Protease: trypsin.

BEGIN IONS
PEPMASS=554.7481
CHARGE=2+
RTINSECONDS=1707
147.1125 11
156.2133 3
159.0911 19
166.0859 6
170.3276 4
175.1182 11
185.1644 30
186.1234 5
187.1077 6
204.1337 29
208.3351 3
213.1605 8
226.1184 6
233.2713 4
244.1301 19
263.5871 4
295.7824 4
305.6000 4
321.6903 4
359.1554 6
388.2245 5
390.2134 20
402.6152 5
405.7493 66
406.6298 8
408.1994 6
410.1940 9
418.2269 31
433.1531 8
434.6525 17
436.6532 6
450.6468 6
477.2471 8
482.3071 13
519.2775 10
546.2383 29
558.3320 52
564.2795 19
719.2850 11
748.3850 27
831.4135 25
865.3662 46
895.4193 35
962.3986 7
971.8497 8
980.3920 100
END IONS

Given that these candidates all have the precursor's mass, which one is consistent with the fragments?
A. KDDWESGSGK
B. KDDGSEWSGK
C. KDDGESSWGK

(C)
Counting the matched b and y ions gives 7 for A, 8 for B and 11 for C.

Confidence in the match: 99%
Fragment ions: y1+ = 147.1125, imm(W) = 159.0911, y2-H2O+ = 186.1234, y2-NH3+ = 187.1077, y2+ = 204.1337, b2-H2O+ = 226.1184, b2+ = 244.1301, b3+ = 359.1554, y3+ = 390.2134, y4+ = 477.2471, precursor-NH3++ = 546.2383, y5+ = 564.2795, b7+ = 719.2850, y8+ = 865.3662, b9+ = 962.3986, y9+ = 980.3920
Apparently also in the isolation window: IVM[+15.9949]TQTPSSK (2+, m/z 554.29): b2+ = 213.1605, y4+ = 418.2269, y5+ = 519.2775, y7+ = 748.3850, y8+ = 895.4193